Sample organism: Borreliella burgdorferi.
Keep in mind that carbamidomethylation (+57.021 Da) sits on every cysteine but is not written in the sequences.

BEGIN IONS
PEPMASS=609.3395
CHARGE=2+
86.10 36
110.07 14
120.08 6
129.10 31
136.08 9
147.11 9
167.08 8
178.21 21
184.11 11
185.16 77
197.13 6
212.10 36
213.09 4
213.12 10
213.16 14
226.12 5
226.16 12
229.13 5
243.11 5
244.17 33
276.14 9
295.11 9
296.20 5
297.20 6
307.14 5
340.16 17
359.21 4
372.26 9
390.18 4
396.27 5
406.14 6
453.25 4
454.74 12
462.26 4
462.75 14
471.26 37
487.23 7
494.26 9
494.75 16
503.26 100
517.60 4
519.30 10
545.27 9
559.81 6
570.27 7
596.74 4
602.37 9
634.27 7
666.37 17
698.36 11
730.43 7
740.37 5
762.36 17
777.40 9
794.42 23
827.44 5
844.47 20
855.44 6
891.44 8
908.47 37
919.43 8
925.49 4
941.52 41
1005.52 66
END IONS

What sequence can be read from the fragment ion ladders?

The neutral mass is 1216.664 Da for the 2+ precursor at m/z 609.3395.

From a start of water plus a proton (19.018), the y ions read from the C-terminal end:
y1 147.11: +128.09 = K
y2 244.17: +97.06 = P
y3 372.26: +128.09 = K
y4 519.30: +147.04 = M(+15.99)
y5 666.37: +147.07 = F
y6 794.42: +128.05 = Q
y7 908.47: +114.05 = N
y8 1005.52: +97.05 = P
The gap from the last y ion to the whole peptide (MH+) is 212.15, which corresponds to a gap, perhaps L/I + V

The steps fix <gap 212.15>PNQFM[+15.9949]KPK, where a mass stands for residues that they leave open.

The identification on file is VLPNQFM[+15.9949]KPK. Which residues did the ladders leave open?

The gap of 212.15 is VL, calculated 212.152.
Whole peptide: calculated 1216.664 Da, measured 1216.664.

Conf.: 0.99
Fragment annotation: imm. L/I 86.10, imm. F 120.08, y1-H2O 129.10, y1 147.11, int. PN-CO 184.11, a2 185.16, int. PN 212.10, b2 213.16, y2-H2O 226.16, int. NQ 243.11, y2 244.17, int. QF 276.14, int. FM[+15.9949] 295.11, int. PNQ 340.16, y3 372.26, int. NQF 390.18, int. LPNQ 453.25, y7^2+ 454.74, y8-CH4SO^2+ 471.26, int. PNQF 487.23, y8-NH3^2+ 494.75, y8^2+ 503.26, y4 519.30, y9^2+ 559.81, y5-CH4SO 602.37, int. PNQFM[+15.9949] 634.27, y5 666.37, y6-CH4SO 730.43, int. PNQFM[+15.9949]K 762.36, y6-NH3 777.40, y6 794.42, y7-CH4SO 844.47, y7-NH3 891.44, y7 908.47, y8-CH4SO 941.52, y8 1005.52